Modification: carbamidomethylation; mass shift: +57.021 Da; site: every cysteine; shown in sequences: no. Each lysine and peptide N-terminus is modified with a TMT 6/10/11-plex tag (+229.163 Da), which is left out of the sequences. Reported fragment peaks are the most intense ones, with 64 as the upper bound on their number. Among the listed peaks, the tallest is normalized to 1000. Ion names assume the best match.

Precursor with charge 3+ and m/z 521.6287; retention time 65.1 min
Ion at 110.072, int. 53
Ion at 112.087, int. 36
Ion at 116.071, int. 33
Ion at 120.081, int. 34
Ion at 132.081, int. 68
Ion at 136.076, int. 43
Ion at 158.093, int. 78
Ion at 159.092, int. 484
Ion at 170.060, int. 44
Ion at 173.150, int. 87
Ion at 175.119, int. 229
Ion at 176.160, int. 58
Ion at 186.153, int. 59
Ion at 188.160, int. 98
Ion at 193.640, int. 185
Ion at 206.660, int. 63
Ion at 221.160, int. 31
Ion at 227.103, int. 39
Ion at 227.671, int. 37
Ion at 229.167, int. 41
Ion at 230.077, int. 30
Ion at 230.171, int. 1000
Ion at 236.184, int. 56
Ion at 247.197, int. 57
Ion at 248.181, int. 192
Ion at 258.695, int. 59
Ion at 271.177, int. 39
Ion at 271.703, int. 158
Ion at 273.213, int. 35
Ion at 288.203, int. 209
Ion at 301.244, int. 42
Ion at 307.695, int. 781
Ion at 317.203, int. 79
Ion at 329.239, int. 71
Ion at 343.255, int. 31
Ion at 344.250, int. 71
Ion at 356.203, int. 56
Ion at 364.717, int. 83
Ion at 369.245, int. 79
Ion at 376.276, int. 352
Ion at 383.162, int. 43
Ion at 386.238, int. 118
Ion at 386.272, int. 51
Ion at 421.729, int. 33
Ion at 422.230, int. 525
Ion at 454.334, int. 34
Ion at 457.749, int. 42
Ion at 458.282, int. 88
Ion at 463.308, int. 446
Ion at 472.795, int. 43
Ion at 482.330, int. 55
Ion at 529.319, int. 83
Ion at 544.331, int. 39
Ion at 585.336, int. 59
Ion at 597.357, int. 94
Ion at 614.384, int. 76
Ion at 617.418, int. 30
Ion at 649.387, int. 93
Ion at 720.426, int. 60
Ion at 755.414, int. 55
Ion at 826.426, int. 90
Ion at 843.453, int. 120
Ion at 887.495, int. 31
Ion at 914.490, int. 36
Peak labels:
* 376.276 = y1
* 463.308 = y2
* 649.387 = y3
* 720.426 = y4
* 386.272 = b1
* 193.640 = b1^2
* 614.384 = b3
* 307.695 = b3^2
* 364.717 = b4^2
* 843.453 = b5
* 422.230 = b5^2
* 914.490 = b6
* 457.749 = b6^2
* 482.330 = b2-NH3
* 597.357 = b3-NH3
* 356.203 = b4-NH3^2
* 826.426 = b5-NH3
* 230.077 = DN internal
* 112.087 = Imm-R-NH3
* 159.092 = Imm-W
* 230.171 = cleaved tag
Likeliest peptide: RIDNDAWSK
Confidence: 99%
Close rivals: none in contention
Chemical formula: C63[13C]8H113N17[15N]2O20
Error: +1.6 ppm
Bond coverage: 7 of 8
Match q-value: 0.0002
Order not fixed by the main ion series: I2-D3

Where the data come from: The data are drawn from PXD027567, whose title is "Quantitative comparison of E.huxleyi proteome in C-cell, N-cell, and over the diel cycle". Taxon: Emiliania huxleyi. Enzymatic digestion was performed using trypsin. Mass spectrometer Q Exactive HF, fragmentation HCD.